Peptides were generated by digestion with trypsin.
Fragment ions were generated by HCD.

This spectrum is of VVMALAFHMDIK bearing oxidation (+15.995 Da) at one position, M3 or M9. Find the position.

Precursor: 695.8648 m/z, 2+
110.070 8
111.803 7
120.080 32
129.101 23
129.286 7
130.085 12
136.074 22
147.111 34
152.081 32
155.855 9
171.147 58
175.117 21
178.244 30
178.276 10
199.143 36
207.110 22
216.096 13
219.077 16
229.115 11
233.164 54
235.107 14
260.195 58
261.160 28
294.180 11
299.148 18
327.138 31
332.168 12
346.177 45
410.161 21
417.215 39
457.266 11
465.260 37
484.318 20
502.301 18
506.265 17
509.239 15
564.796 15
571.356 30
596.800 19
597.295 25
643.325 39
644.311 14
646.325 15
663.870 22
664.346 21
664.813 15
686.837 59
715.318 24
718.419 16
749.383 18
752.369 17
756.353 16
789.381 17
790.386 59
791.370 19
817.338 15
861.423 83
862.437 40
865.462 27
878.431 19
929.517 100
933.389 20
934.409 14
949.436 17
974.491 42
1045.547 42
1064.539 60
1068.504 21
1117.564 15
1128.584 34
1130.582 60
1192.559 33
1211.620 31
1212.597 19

M3 is the site: VVM(ox)ALAFHMDIK. Localization to M3 is in line with b3 at 346.177, y6 at 790.386 and y7 at 861.423; localization to M9 is not.

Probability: 99%
Explained peaks: H immonium = 110.070; F immonium = 120.080; y1-H2O = 129.101; y1-NH3 = 130.085; y1 = 147.111; a2 = 171.147; b2 = 199.143; y2 = 260.195; b3 = 346.177; b4 = 417.215; y4 = 506.265; y10-CH4SO++ = 564.796; y10++ = 596.800; y5 = 643.325; y11++ = 646.325; y6 = 790.386; y7 = 861.423; y8 = 974.491; y9 = 1045.547; y10-CH4SO = 1128.584; y10 = 1192.559